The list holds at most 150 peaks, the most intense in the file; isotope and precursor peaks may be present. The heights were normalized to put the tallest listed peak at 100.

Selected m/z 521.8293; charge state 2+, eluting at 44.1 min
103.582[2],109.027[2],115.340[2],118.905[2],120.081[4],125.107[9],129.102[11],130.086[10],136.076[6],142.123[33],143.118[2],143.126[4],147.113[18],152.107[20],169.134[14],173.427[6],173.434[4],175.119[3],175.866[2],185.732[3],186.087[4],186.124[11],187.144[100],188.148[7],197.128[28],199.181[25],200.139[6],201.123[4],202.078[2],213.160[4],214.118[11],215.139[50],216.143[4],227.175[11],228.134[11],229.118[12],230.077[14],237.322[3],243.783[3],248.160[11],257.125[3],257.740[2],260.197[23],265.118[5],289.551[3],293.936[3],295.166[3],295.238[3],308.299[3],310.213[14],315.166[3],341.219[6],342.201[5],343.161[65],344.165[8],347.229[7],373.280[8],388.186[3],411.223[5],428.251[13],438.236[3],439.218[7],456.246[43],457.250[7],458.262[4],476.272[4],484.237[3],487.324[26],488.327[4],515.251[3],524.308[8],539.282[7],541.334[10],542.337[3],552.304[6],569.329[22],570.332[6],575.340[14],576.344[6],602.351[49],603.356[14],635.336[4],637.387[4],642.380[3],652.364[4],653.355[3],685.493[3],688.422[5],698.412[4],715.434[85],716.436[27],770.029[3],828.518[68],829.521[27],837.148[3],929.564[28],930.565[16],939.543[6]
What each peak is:
- 129.102: y1-H2O
- 130.086: y1-NH3
- 147.113: y1
- 187.144: a2
- 188.148: a2 isotope
- 197.128: b2-H2O
- 199.181: II-CO internal
- 200.139: NL-CO internal
- 201.123: ID-CO internal
- 215.139: b2
- 216.143: b2 isotope
- 227.175: II internal
- 228.134: NL internal
- 229.118: ID internal
- 230.077: DN internal
- 260.197: y2
- 310.213: b3-H2O
- 341.219: NLL internal
- 342.201: IID internal
- 343.161: IDN internal
- 344.165: IDN internal isotope
- 373.280: y3
- 456.246: IIDN internal
- 457.250: IIDN internal isotope
- 487.324: y4
- 488.327: y4 isotope
- 602.351: y5
- 603.356: y5 isotope
- 652.364: b6-H2O
- 653.355: b6-NH3
- 698.412: y6-NH3
- 715.434: y6
- 716.436: y6 isotope
- 828.518: y7
- 829.521: y7 isotope
- 929.564: y8
- 930.565: y8 isotope
Ranking:
* LTIIDNLLK	firm, 99%
Modifications: none | Error: +0.6 ppm | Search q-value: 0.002 | Source protein: ACT domain-containing protein ACR (BVRB_008140, A0A0J8B2V2) | Protein positions: 157-165 | Taxon: Beta vulgaris | Measured neutral mass: 1041.644 Da

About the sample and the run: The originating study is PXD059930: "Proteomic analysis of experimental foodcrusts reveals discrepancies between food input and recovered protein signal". Salmon, beef fat and beetroot were mixed in 20% steps (21 mixtures), cooked repeatedly in ceramic vessels and the charred foodcrust was sampled after the 1st, 5th and 9th cooking and after 52 days of burial. Proteomics tested how well the recovered proteins reflect the food input. This deposit holds a few food reference runs and a foodcrust run. Enzyme: trypsin. Instrument: Orbitrap Fusion (fragmentation by HCD).